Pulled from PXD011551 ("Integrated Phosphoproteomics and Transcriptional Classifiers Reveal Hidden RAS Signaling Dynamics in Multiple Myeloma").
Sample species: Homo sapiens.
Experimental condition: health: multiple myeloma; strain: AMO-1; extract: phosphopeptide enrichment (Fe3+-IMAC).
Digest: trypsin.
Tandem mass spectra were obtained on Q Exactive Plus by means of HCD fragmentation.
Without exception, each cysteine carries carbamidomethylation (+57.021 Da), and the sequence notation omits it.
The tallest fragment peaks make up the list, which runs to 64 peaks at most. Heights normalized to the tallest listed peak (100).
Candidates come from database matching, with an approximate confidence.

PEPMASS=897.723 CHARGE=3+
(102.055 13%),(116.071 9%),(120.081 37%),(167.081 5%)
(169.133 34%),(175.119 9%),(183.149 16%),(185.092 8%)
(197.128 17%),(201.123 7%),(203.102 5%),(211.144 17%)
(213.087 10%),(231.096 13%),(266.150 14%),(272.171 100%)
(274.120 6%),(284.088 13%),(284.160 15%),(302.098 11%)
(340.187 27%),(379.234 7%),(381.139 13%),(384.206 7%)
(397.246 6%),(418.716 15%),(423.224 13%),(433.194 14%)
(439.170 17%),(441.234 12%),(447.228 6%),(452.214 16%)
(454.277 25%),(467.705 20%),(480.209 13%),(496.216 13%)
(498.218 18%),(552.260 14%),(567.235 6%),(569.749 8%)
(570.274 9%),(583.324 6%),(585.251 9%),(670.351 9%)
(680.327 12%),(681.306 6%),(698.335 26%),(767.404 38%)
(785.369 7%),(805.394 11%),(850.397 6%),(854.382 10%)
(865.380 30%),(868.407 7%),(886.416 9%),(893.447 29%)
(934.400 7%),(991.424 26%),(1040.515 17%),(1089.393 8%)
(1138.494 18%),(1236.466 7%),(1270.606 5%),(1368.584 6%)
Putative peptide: EGDPVSLSTPLETEFGS(ph)PSELS(ph)PR
Estimated confidence: almost certain
Mods: phosphorylation on S17 and phosphorylation on S22 | Molecular formula: C109H173N27O48P2 | Intensity explained: 83% | Cleavages seen: 12 of 23 | Protein match: Telomerase Cajal body protein 1 (WRAP53, Q9BUR4) | Neutral mass: 2690.147 Da | Order taken from the database: E1-D3, P4-V5, P10-E14, G16-S17, P18-L21
Peak identities: a1 (102.06) | immonium F (120.08) | internal PS-H2O (167.08) | internal PV-CO (169.13) | y1 (175.12) | internal PL-CO (183.15) | internal PS (185.09) | internal PV (197.13) | internal SL (201.12) | internal ET-CO (203.10) | internal PL (211.14) | internal DP (213.09) | internal ET (231.10) | internal PVS-H2O (266.15) | y2 (272.17) | b3-H2O (284.09) | internal PVS (284.16) | b3 (302.10) | internal PLE (340.19) | b4-H2O (381.14) | y7-H3PO4 2+ (384.21) | internal PVSL (397.25) | y7 2+ (433.19) | y3 (439.17) | internal TPLE (441.23) | y4-H3PO4 (454.28) | y8-H3PO4 2+ (467.71) | b5-H2O (480.21) | y9-H3PO4 2+ (496.22) | b5 (498.22) | b6-H2O (567.24) | y10-H3PO4 2+ (569.75) | internal PLETE (570.27) | y5-H3PO4 (583.32) | b6 (585.25) | y6-H3PO4 (670.35) | b7-H2O (680.33) | b7 (698.34) | y7-H3PO4 (767.40) | b8 (785.37) | y15-H3PO4 2+ (854.38) | y7 (865.38) | b9-H2O (868.41) | b9 (886.42) | y8-H3PO4 (934.40) | y9-H3PO4 (991.42) | y9 (1089.39) | y10-H3PO4 (1138.49) | y10 (1236.47) | y12-H3PO4 (1368.58)